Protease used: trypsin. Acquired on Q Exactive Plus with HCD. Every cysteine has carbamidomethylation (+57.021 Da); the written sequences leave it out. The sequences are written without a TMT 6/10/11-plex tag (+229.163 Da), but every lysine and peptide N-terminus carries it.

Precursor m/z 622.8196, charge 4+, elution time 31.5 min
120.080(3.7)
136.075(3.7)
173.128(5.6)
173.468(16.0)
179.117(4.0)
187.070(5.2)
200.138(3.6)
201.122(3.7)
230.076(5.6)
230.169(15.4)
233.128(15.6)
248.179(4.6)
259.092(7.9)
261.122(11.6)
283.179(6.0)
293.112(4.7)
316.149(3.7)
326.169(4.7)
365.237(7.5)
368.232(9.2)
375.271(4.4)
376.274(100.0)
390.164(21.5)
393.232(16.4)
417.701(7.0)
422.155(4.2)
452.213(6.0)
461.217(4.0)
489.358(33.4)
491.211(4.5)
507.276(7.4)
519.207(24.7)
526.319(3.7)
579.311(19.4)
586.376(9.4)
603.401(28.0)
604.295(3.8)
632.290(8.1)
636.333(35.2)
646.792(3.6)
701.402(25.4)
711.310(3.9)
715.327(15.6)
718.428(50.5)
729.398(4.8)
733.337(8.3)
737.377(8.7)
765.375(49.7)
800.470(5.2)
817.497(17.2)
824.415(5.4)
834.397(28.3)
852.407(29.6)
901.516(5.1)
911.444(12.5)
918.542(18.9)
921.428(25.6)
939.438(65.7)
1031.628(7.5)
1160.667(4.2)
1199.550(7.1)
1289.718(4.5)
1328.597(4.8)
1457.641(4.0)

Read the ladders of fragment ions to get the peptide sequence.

Given a precursor m/z of 622.8196 and a charge of 4+, the neutral mass equals 2487.249 Da.

y series, reading in from the C-terminus, initial value water plus a proton (19.018):
y1 376.274: +357.256 = K(+229.16)
y2 489.358: +113.084 = L/I
y3 603.401: +114.043 = N
y4 718.428: +115.027 = D
y5 817.497: +99.069 = V
y6 918.542: +101.045 = T
y7 1031.628: +113.086 = L/I
y8 1160.667: +129.039 = E
y9 1289.718: +129.051 = E
Spacing between the final y ion and MH+: 1198.54 = unidentified residues

b fragments, read from the N-terminus, starting with one proton (1.007):
b1 393.232: +392.225 = Y with the terminal +229.16
b2 579.311: +186.079 = W
b3 636.333: +57.022 = G
b4 765.375: +129.042 = E
b5 852.407: +87.032 = S
b6 939.438: +87.031 = S
b8 1199.550: +260.112 = maybe L/I + M(+15.99), or P + Y; order not shown
b9 1328.597: +129.047 = E
b10 1457.641: +129.044 = E

So far the sequence reads YWGESS(260.112 Da)EELTVDNLK, with masses in place of the unread parts. Each L may be isoleucine.

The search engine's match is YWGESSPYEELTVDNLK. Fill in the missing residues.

260.112: PY, 260.116 by calculation
Whole peptide: calculated 2487.258 Da, measured 2487.249.

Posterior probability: 99%
Peak identities: Y immonium 136.075; int(TV-CO) 173.128; int(GE) 187.070; int(TV) 201.122; int(DN) 230.076; whole tag 230.169; int(PY-CO) 233.128; int(EE) 259.092; int(PY) 261.122; int(YE) 293.112; int(TVD) 316.149; a1 365.237; y1 376.274; int(PYE) 390.164; b1 393.232; int(YEE) 422.155; y2 489.358; int(PYEE) 519.207; b2 579.311; y3-NH3 586.376; y3 603.401; int(PYEEL) 632.290; b3 636.333; y4-NH3 701.402; y4 718.428; int(PYEELT) 733.337; a4 737.377; b4 765.375; y5-NH3 800.470; y5 817.497; a5 824.415; b5-H2O 834.397; b5 852.407; y6-NH3 901.516; a6 911.444; y6 918.542; b6-H2O 921.428; b6 939.438; y7 1031.628; y8 1160.667; b8 1199.550; y9 1289.718; b9 1328.597; b10 1457.641